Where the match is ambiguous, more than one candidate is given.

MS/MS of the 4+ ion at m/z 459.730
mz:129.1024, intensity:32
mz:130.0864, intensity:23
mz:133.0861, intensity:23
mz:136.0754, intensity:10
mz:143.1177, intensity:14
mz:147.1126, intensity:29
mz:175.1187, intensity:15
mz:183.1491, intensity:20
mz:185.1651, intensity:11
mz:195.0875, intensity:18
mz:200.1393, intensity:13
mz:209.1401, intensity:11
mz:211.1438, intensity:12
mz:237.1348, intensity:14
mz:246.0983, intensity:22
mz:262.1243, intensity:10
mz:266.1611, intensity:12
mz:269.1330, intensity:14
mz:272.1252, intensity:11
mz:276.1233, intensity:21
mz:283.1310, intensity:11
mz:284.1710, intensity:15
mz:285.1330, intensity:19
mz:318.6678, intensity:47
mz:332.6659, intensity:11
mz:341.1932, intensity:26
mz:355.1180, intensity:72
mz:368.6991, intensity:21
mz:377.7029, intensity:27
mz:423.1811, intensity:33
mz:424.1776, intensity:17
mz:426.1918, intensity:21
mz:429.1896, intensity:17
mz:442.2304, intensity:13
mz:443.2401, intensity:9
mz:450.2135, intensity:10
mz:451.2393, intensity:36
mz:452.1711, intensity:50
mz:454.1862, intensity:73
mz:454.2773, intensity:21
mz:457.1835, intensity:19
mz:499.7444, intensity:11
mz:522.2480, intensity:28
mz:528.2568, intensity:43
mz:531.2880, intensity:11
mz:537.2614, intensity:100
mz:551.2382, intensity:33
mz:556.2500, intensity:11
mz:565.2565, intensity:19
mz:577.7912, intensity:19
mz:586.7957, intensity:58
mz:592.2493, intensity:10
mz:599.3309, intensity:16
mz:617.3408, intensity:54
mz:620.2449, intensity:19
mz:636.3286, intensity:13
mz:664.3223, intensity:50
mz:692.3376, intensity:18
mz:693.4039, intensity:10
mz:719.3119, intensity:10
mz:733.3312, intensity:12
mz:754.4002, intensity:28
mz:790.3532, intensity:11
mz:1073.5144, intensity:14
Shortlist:
1. GC(+57.02)HVPLVGDFHYIGHK, 0.99
Modified residues: carbamidomethylation on C2; Calculated monoisotopic mass: 1834.8937 Da; Intensity explained: 65%; Cleavages seen: 12 of 15; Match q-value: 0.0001; Source protein: 4-hydroxy-3-methylbut-2-en-1-yl diphosphate synthase (flavodoxin) (ispG, A0A3G8MAC2)
Annotation:
mz,ion
147.1126,y1
284.1710,y2
341.1932,y3
454.2773,y4
617.3408,y5
754.4002,y6
377.7029,y6^2+
451.2393,y7^2+
1073.5144,y9
537.2614,y9^2+
586.7957,y10^2+
355.1180,b3
454.1862,b4
551.2382,b5
276.1233,b5^2+
664.3223,b6
332.6659,b6^2+
129.1024,y1-H2O
130.0864,y1-NH3
266.1611,y2-H2O
499.7444,y8-H2O^2+
528.2568,y9-H2O^2+
577.7912,y10-H2O^2+
426.1918,a4
636.3286,a6
183.1491,PL-CO internal
195.0875,GH internal
209.1401,HV-CO internal
211.1438,PL internal
237.1348,HV internal
272.1252,VGD internal
285.1330,FH internal
457.1835,GDFH internal
136.0754,imm(Y)

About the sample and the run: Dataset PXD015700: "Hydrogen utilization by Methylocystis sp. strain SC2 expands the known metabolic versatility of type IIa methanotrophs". In terms of species, the sample is from Methylocystis hydrogenophila. Sample conditions: strain: SC2; material: cells. The peptides come from proteins digested with trypsin. Tandem mass spectra were obtained on Q Exactive.